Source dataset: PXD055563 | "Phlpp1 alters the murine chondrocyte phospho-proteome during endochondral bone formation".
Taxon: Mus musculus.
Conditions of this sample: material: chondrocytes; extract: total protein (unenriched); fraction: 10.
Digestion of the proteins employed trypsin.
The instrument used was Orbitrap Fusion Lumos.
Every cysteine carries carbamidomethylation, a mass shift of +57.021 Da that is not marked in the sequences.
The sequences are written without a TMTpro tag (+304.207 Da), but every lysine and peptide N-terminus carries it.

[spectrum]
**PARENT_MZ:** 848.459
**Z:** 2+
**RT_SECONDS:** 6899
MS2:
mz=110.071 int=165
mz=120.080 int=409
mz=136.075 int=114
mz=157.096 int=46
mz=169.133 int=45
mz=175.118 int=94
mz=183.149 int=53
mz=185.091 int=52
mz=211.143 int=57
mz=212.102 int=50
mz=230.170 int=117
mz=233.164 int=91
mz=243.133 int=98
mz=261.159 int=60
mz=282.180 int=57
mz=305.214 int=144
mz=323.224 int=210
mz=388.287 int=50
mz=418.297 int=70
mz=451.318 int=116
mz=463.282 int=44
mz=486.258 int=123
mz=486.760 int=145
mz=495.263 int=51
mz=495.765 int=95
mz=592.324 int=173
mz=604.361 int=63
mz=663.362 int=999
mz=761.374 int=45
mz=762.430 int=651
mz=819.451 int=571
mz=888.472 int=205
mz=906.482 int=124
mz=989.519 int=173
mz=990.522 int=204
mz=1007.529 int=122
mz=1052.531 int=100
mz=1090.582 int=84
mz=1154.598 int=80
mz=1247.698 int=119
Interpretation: GTEAVGSTFLEAIP, probability 0.99
Modified residues: only the fixed ones
Molecular formula: C70[13C]7H123N15[15N]2O25
Monoisotopic mass: 1694.9052 Da
Explained intensity: 69%
Backbone bonds with an ion: 8 of 13
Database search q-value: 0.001
Species: Bos taurus
Order taken from the database: G1-T2, L10-P14
Peak labels: 120.080: imm. F | 157.096: int(VG) | 211.143: y2-H2O | 233.164: int(FL-CO) | 243.133: int(LE) | 261.159: int(FL) | 282.180: y3-H2O | 305.214: intact tag | 463.282: b2 | 592.324: b3 | 663.362: b4 | 762.430: b5 | 819.451: b6 | 888.472: b7-H2O | 906.482: b7 | 989.519: b8-H2O | 990.522: b8-H2O iso1 | 1007.529: b8 | 1154.598: b9